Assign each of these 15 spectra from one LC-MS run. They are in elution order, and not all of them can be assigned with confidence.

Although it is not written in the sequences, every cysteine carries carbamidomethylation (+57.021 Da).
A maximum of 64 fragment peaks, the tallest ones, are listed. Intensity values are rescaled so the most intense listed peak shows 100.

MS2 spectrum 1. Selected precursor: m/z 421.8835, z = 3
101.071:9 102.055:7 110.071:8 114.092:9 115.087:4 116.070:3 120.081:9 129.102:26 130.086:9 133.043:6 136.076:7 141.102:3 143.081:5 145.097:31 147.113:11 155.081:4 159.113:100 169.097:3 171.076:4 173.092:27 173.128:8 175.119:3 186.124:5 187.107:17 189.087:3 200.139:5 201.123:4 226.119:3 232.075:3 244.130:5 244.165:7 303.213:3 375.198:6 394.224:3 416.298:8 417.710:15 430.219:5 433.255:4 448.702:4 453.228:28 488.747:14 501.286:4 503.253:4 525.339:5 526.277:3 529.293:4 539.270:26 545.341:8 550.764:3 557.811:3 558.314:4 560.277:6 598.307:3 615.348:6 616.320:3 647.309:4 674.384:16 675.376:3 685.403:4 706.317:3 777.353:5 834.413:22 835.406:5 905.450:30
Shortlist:
1. RWSVSSGGAAER isolated at M+1 (prob. 90%)
Annotation: 102.06 imm. E, 175.12 y(1)+, 375.20 y(3)+, 430.22 b(3)+, 503.25 y(5)+, 560.28 y(6)+, 598.31 b(5)-H2O+, 616.32 b(5)+, 647.31 y(7)+

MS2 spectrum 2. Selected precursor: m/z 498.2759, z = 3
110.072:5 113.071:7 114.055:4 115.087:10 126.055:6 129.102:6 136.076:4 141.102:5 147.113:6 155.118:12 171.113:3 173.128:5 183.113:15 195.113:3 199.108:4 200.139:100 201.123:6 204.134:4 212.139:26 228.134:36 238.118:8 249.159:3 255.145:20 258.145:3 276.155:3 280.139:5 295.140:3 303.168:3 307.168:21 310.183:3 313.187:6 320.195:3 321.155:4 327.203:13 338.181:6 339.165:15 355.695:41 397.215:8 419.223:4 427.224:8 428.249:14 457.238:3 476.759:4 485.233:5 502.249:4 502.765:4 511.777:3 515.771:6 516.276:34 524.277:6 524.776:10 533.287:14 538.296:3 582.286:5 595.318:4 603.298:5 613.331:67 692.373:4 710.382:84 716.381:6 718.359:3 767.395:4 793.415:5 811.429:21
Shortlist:
1. NIVTPR[+0.9840]TPPPSQGK (prob. 90%)
Annotation: 129.10 y(1)-H2O+, 147.11 y(1)+, 171.11 int TP-CO, 173.13 int VT-CO, 183.11 int VT-H2O, 195.11 int PP, 199.11 int TP, 200.14 a(2)+, 201.12 int VT, 204.13 y(2)+, 228.13 b(2)+, 255.15 int PR[+0.9840], 307.17 y(6)++, 327.20 b(3)+, 355.70 y(7)++, 397.22 y(8)-H2O++, 419.22 y(4)+, 428.25 b(4)+, 457.24 int TPR[+0.9840]T, 516.28 y(5)+, 524.28 y(10)-H2O++, 524.78 y(10)-NH3++, 533.29 y(10)++, 595.32 y(6)-H2O+, 613.33 y(6)+, 692.37 y(7)-H2O+, 710.38 y(7)+, 793.42 y(8)-H2O+, 811.43 y(8)+

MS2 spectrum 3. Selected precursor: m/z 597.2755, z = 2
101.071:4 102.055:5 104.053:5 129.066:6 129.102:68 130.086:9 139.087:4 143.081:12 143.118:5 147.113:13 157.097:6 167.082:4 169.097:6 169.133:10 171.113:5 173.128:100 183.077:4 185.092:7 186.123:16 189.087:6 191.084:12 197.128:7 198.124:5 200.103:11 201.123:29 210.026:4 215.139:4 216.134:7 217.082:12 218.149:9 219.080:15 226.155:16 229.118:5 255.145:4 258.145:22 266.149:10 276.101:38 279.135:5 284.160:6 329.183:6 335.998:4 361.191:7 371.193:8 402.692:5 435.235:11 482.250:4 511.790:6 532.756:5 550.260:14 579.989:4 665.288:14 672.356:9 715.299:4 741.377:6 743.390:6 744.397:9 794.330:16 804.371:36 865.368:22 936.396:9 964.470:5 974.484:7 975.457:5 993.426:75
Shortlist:
1. SIGAAEDDRPY (prob. 99%)
Annotation: 102.06 imm. E, 173.13 a(2)+, 200.10 int GAA, 201.12 b(2)+, 258.15 b(3)+, 279.14 y(2)+, 329.18 b(4)+, 435.24 y(3)+, 550.26 y(4)+, 665.29 y(5)+, 794.33 y(6)+, 865.37 y(7)+, 936.40 y(8)+, 993.43 y(9)+

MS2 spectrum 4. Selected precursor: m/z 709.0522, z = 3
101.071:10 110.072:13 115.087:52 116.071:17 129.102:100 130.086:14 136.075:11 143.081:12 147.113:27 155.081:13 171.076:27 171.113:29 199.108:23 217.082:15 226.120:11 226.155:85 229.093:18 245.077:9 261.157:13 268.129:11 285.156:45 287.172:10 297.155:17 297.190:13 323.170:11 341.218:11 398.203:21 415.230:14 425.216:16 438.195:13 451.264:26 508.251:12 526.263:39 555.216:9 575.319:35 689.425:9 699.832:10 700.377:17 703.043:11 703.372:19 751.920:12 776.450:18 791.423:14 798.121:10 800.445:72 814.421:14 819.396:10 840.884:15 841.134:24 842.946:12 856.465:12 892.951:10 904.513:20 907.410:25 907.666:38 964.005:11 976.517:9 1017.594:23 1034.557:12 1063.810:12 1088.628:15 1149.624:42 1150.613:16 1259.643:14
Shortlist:
1. TPAQQPGPAKPPTQQVGTPKP (prob. 90%)
Annotation: 101.07 imm. Q, 116.07 y(1)+, 171.11 y(3)++, 199.11 b(2)+, 226.12 int GPA, 226.16 y(2)-H2O+, 285.16 int QVG, 297.16 int PAQ, 297.19 int PAK, 323.17 int PGPA, 341.22 y(3)+, 398.20 b(4)+, 425.22 int PAQQ, 451.26 int PGPAK, 508.25 b(5)-H2O+, 526.26 b(5)+, 575.32 y(11)++, 700.38 b(14)++, 703.04 precursor-H2O+++, 703.37 precursor-NH3+++, 751.92 y(15)++, 800.45 y(16)++, 976.52 b(10)+, 1034.56 y(10)-H2O+, 1149.62 y(11)+

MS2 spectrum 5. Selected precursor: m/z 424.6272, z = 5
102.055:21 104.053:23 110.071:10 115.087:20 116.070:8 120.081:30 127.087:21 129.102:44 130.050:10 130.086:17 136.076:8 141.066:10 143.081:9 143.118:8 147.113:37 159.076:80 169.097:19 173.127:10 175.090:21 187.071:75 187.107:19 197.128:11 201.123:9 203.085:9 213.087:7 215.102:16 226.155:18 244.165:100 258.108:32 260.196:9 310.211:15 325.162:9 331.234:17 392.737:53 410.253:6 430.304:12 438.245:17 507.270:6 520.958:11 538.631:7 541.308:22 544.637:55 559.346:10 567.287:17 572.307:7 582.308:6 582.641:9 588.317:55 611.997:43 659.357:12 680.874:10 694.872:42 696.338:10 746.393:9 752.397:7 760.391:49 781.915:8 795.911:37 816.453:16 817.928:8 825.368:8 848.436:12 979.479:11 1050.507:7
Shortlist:
1. VDAAMAARPHSIDGRVVEPK (prob. 90%)
Annotation: 102.06 imm. E, 104.05 imm. M, 110.07 imm. H, 129.10 y(1)-H2O+, 130.09 y(1)-NH3+, 147.11 y(1)+, 187.11 y(3)++, 215.10 b(2)+, 226.16 y(2)-H2O+, 244.17 y(2)+, 258.11 int DAA, 392.74 y(7)++, 520.96 y(14)+++, 541.31 y(10)-H2O++, 544.64 y(15)+++, 588.32 y(16)+++, 612.00 y(17)+++, 816.45 y(15)++

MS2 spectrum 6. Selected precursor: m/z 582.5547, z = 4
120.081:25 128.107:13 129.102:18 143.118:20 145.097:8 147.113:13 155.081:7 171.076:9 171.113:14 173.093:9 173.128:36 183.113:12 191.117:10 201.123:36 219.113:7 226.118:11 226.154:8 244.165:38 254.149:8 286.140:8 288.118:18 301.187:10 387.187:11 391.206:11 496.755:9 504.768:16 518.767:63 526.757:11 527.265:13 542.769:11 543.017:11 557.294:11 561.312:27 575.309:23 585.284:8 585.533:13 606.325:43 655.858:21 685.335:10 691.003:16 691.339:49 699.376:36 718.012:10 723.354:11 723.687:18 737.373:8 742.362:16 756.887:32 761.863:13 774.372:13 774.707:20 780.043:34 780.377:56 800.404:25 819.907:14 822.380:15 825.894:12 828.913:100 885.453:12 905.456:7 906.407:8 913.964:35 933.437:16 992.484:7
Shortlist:
1. VTADIGLGSDSVCARPSSHRIK isolated at M+1 (prob. 99%)
Annotation: 129.10 y(1)-H2O+, 147.11 y(1)+, 173.13 a(2)+, 183.11 b(2)-H2O+, 201.12 b(2)+, 244.17 a(3)+, 254.15 b(3)-H2O+, 286.14 int DIG, 288.12 int TAD, 387.19 b(4)+, 557.29 b(6)+, 606.33 y(10)++, 655.86 y(11)++, 699.38 y(12)++, 756.89 y(13)++, 819.91 y(15)-H2O++, 828.91 y(15)++, 885.45 y(16)++, 905.46 y(17)-NH3++, 913.96 y(17)++

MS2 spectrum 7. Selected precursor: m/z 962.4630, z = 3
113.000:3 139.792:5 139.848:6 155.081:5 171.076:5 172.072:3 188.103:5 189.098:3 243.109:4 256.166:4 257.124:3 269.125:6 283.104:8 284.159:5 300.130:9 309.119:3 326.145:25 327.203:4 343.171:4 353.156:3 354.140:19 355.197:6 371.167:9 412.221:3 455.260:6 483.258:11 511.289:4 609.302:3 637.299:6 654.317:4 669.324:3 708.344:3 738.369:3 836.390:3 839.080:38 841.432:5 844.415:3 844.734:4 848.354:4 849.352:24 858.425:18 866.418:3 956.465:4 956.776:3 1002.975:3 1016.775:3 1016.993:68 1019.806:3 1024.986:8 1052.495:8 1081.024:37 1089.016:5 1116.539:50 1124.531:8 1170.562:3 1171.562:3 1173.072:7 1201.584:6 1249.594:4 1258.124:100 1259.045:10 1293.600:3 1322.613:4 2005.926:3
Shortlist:
1. GANGAP[+15.9949]GIAGAP[+15.9949]GFP[+15.9949]GARGPSGPQGP[+15.9949]GGPP[+15.9949]GPK (prob. 30%)
Annotation: 155.08 int GP, 171.08 int P[+15.9949]G, 172.07 int NG, 243.11 b(3)+, 283.10 b(4)-NH3+, 284.16 y(3)-NH3+, 300.13 b(4)+, 343.17 a(5)+, 353.16 b(5)-H2O+, 354.14 b(5)-NH3+, 355.20 int AP[+15.9949]GI, 371.17 b(5)+, 412.22 int P[+15.9949]GIAG, 483.26 int P[+15.9949]GIAGA, 511.29 y(5)+, 637.30 b(8)-NH3+, 654.32 b(8)+, 738.37 y(8)+, 836.39 b(11)-NH3+, 858.43 y(19)++, 956.47 precursor-H2O+++, 956.78 precursor-NH3+++, 1016.99 y(22)++, 1052.50 y(23)++, 1081.02 y(24)++, 1116.54 y(25)++, 1170.56 b(14)+, 1171.56 b(14)+ M+1, 1173.07 y(26)++, 1201.58 y(27)++, 1249.59 y(28)-NH3++, 1258.12 y(28)++, 1322.61 b(16)-H2O+

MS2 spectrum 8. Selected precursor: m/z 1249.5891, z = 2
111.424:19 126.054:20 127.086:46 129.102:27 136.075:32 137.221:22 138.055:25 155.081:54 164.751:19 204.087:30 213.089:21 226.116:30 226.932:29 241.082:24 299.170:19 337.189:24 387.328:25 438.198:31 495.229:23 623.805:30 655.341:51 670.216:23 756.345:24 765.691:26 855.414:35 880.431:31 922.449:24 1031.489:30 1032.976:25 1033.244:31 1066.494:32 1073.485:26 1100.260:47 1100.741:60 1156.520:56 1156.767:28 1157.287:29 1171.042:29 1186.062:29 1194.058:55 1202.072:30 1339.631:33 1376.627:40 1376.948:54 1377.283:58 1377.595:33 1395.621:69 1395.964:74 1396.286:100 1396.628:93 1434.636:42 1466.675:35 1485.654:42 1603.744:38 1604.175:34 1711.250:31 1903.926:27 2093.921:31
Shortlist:
1. YQELLDDNQAPFFLFTCAM[+15.9949]R isolated at M+3 (prob. 30%)
2. LAAMECAFPKEFANRCLSPER isolated at M+1 (prob. 15%)
3. YQELLDDNQAP[+15.9949]FFLFTCAMR isolated at M+3 (prob. 10%)
Annotation (best match): 136.08 imm. Y, 1376.63 y(11)+, 1434.64 b(12)+

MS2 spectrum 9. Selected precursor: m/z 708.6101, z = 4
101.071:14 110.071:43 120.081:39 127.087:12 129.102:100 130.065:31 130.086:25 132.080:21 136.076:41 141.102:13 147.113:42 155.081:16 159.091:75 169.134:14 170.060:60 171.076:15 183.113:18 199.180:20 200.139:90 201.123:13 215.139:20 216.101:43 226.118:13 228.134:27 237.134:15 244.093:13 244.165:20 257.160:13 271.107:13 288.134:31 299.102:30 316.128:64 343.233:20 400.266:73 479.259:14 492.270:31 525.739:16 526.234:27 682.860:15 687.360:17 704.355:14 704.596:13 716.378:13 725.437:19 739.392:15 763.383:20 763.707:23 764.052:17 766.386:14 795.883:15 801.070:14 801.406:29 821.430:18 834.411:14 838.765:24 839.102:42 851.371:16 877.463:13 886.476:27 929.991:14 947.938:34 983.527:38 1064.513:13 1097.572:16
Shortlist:
1. WELICDQERFQVKNPPHTYIQK isolated at M+2 (prob. 90%)
Annotation: 101.07 imm. Q, 110.07 imm. H, 120.08 imm. F, 129.10 y(1)-H2O+, 130.09 y(1)-NH3+, 136.08 imm. Y, 147.11 y(1)+, 159.09 imm. W, 257.16 y(2)-H2O+, 288.13 a(2)+, 316.13 b(2)+, 492.27 y(8)++, 763.38 y(18)+++, 801.07 y(19)+++, 801.41 y(19)+++ M+1, 838.77 y(20)+++, 839.10 y(20)+++ M+1, 886.48 y(7)+, 983.53 y(8)+, 1097.57 y(9)+

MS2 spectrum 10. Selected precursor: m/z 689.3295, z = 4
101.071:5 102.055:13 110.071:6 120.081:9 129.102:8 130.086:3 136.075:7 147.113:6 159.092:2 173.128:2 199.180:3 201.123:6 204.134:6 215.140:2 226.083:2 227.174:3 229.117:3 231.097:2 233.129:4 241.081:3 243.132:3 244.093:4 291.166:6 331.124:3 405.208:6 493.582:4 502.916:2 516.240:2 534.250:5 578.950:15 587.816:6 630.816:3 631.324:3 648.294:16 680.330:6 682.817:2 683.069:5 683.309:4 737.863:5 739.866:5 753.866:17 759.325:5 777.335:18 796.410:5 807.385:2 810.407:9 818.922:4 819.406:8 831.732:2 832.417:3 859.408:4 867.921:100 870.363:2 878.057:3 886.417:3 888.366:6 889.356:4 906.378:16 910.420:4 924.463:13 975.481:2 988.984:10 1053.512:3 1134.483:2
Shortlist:
1. PYVDRQNRICGFLDIEENENSGK isolated at M+1 (prob. 99%)
Annotation: 101.07 imm. Q, 102.06 imm. E, 120.08 imm. F, 129.10 y(1)-H2O+, 130.09 y(1)-NH3+, 136.08 imm. Y, 147.11 y(1)+, 201.12 int LD-CO, 204.13 y(2)+, 215.14 int IE-CO, 226.08 int EN-H2O, 229.12 int LD, 233.13 a(2)+, 243.13 int IE, 244.09 int EN, 291.17 y(3)+, 331.12 int ENS, 405.21 y(4)+, 502.92 b(12)+++, 516.24 y(5)-H2O+, 534.25 y(5)+, 578.95 b(14)+++, 631.32 b(5)+, 648.29 y(6)+, 680.33 b(11)++, 753.87 b(12)++, 759.33 y(7)-H2O+, 777.34 y(7)+, 810.41 b(13)++, 831.73 y(21)+++, 859.41 b(14)-NH3++, 867.92 b(14)++, 888.37 y(8)-H2O+, 889.36 y(8)-NH3+, 906.38 y(8)+, 924.46 b(15)++, 988.98 b(16)++, 1053.51 b(17)++, 1134.48 y(10)+

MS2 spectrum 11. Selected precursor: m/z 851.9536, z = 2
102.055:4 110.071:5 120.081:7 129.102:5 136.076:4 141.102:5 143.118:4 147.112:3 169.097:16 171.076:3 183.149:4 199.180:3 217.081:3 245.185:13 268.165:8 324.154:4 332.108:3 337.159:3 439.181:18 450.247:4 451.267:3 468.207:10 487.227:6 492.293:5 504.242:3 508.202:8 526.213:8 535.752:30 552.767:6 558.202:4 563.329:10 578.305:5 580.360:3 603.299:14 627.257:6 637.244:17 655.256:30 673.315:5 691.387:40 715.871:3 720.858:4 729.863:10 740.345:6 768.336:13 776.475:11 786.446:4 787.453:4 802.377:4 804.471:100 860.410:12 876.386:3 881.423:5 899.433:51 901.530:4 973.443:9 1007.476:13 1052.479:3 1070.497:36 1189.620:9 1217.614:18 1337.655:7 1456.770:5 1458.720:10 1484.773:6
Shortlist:
1. LIQHAQIPPEDSEII (prob. 90%)
Annotation: 102.06 imm. E, 110.07 imm. H, 199.18 a(2)+, 245.19 y(2)+, 324.15 int PPE, 332.11 int EDS, 337.16 int QHA, 439.18 int PPED, 450.25 int IQHA, 451.27 b(8)++, 492.29 b(4)+, 526.21 int PPEDS, 558.20 int PEDSE, 563.33 b(5)+, 655.26 int PPEDSE, 691.39 b(6)+, 720.86 b(13)-H2O++, 729.86 b(13)++, 776.48 a(7)+, 802.38 y(7)+, 804.47 b(7)+, 881.42 y(8)-H2O+, 899.43 y(8)+, 901.53 b(8)+, 1458.72 b(13)+

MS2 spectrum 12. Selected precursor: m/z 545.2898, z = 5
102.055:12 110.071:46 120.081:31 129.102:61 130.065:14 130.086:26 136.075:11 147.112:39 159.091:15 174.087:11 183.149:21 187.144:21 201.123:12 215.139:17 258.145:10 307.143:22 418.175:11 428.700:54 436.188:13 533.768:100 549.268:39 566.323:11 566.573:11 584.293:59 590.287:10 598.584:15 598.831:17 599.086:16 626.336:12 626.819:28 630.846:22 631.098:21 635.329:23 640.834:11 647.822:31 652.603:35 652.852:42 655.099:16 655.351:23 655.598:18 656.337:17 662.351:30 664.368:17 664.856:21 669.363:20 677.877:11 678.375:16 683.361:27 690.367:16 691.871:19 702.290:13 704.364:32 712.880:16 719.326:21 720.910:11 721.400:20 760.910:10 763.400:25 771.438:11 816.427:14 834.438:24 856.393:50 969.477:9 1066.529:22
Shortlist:
1. NSEELRSRIVSGIITPIHEQWEK isolated at M+1 (prob. 85%)
Annotation: 102.06 imm. E, 110.07 imm. H, 129.10 y(1)-H2O+, 130.09 y(1)-NH3+, 147.11 y(1)+, 159.09 imm. W, 174.09 a(2)+, 258.15 y(2)-H2O+, 428.70 y(6)++, 533.77 y(8)++, 584.29 y(9)++, 590.29 y(4)+, 640.83 y(10)++, 656.34 b(12)-NH3++, 712.88 b(13)-NH3++, 856.39 y(6)+, 969.48 y(7)+, 1066.53 y(8)+

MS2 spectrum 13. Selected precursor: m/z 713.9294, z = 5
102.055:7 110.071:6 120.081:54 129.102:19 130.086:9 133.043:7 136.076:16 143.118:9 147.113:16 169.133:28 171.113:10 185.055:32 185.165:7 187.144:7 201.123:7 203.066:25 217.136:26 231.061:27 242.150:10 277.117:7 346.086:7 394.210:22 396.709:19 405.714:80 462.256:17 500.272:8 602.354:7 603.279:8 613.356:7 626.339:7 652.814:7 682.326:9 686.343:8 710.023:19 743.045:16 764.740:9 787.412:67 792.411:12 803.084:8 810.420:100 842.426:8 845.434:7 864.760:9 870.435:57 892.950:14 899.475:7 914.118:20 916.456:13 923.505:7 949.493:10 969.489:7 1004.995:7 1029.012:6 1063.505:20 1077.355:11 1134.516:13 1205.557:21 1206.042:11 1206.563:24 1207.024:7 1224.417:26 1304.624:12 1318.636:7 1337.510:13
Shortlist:
1. DDDSNFHMDFIVAASNLRAENYDIPSADRHK isolated at M+2 (prob. 85%)
Annotation: 102.06 imm. E, 110.07 imm. H, 120.08 imm. F, 129.10 y(1)-H2O+, 130.09 y(1)-NH3+, 136.08 imm. Y, 143.12 int VA-CO, 147.11 y(1)+, 171.11 int VA, 203.07 a(2)+, 231.06 b(2)+, 242.15 int VAA, 346.09 b(3)+, 396.71 y(7)-H2O++, 405.71 y(7)++, 462.26 y(8)++, 626.34 y(5)+, 686.34 y(18)+++, 710.02 y(19)+++, 743.05 y(20)+++, 792.41 y(7)-H2O+, 810.42 y(7)+, 892.95 y(15)++, 923.51 y(8)+, 1029.01 y(18)++, 1077.36 b(9)+, 1224.42 b(10)+, 1337.51 b(11)+

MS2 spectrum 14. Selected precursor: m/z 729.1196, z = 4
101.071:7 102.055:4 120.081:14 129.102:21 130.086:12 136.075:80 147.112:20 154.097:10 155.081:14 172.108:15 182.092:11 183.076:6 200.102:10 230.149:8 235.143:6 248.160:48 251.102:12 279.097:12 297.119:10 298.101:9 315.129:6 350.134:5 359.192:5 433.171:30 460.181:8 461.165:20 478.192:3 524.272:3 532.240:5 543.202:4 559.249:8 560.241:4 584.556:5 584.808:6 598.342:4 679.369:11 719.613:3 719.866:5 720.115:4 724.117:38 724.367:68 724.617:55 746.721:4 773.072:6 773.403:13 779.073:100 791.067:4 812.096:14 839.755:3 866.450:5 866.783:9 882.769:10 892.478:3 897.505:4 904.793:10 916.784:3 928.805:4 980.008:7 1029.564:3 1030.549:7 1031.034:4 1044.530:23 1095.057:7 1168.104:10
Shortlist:
1. QADYVPSDQDLLRCRVLTSGIFETK isolated at M+2 (prob. 90%)
Annotation: 101.07 a(1)+, 102.06 imm. E, 120.08 imm. F, 129.10 y(1)-H2O+, 130.09 y(1)-NH3+, 136.08 imm. Y, 147.11 y(1)+, 172.11 a(2)+, 182.09 b(2)-H2O+, 183.08 b(2)-NH3+, 200.10 b(2)+, 230.15 y(2)-H2O+, 248.16 y(2)+, 251.10 int DY-CO, 279.10 int DY, 297.12 b(3)-H2O+, 298.10 b(3)-NH3+, 315.13 b(3)+, 350.13 int ADY, 359.19 y(3)-H2O+, 460.18 b(4)-H2O+, 461.17 b(4)-NH3+, 478.19 b(4)+, 524.27 y(4)+, 543.20 int PSDQD, 559.25 b(5)-H2O+, 598.34 y(15)+++, 679.37 y(17)+++, 724.12 precursor-H2O++++, 724.37 precursor-NH3++++, 724.62 precursor-NH3++++ M+1, 746.72 y(19)+++, 779.07 y(20)+++, 812.10 y(21)+++, 866.45 y(22)+++, 866.78 y(22)+++ M+1, 904.79 y(23)+++, 1168.10 y(20)++

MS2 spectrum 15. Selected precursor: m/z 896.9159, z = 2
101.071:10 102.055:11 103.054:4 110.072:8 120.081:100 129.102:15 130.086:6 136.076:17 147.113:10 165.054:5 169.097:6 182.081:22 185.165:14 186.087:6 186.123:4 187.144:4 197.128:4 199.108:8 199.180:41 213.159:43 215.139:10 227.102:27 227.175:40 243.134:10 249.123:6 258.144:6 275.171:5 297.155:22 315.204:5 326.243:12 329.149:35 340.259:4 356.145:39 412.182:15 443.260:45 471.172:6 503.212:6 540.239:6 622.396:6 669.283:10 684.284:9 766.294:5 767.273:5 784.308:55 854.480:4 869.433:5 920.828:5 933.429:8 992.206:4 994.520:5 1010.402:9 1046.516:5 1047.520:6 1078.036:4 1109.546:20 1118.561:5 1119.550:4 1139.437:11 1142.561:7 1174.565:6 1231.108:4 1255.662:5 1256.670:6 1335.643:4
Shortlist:
1. VLLPAQDQEDPEEFY (prob. 99%)
Annotation: 101.07 imm. Q, 102.06 imm. E, 120.08 imm. F, 136.08 imm. Y, 182.08 y(1)+, 185.17 a(2)+, 213.16 b(2)+, 297.16 int PAQ, 326.24 b(3)+, 329.15 y(2)+, 356.15 int PEE, 412.18 int PAQD, 471.17 int EDPE, 503.21 int PEEF, 540.24 int PAQDQ, 622.40 b(6)+, 669.28 int PAQDQE, 684.28 y(5)+, 994.52 b(9)+, 1109.55 b(10)+, 1335.64 b(12)+

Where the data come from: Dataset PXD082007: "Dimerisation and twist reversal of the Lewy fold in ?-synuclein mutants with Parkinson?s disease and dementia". This sample is of Homo sapiens origin. Conditions of this sample: material: brain; extract: sarkosyl-insoluble fraction; method: label-free LC-MS/MS, Q Exactive Plus. Digestion was done with trypsin. The fragmentation method was HCD.